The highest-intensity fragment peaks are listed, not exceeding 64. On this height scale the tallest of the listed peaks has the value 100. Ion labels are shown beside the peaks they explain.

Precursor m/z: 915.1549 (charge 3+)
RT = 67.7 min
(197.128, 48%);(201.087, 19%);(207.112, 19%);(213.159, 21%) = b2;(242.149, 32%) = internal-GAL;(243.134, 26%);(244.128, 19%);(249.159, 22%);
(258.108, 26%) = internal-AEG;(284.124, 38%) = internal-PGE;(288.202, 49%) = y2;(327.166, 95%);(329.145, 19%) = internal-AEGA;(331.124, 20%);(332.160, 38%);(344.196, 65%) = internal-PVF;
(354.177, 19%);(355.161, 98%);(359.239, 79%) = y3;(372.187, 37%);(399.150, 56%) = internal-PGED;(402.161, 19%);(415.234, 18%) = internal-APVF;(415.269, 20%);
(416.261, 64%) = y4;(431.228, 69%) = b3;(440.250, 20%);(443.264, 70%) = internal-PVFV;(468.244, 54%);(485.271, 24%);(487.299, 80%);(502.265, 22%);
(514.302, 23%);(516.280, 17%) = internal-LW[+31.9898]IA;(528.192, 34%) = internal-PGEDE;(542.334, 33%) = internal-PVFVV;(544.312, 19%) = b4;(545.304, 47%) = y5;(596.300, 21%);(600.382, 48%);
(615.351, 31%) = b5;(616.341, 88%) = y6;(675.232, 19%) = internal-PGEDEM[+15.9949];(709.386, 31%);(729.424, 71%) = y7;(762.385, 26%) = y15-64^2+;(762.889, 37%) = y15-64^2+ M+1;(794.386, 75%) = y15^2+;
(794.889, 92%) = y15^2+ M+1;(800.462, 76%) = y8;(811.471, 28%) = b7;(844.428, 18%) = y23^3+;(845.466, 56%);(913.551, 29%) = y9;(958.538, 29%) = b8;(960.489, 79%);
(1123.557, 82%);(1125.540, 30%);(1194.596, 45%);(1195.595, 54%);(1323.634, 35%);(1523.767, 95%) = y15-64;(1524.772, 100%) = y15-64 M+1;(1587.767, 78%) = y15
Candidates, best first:
1. VLW[+31.9898]IAPVFVVPGEDEM[+15.9949]LALAEGALR, probability 80%
2. VLW[+31.9898]IAPVFVVP[+15.9949]GEDEMLALAEGALR, probability 5%
Positional isomers that this scan does not fully resolve.
Protein match: Probable butyrate kinase (buk, B5Y8N2) | Residues: 321-345 | Organism: Coprothermobacter proteolyticus | Observed mass: 2742.443 Da

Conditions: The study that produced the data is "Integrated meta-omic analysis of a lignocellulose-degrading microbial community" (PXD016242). Digestion enzyme: trypsin. For these measurements the instrument was Q Exactive and fragmentation was done by HCD.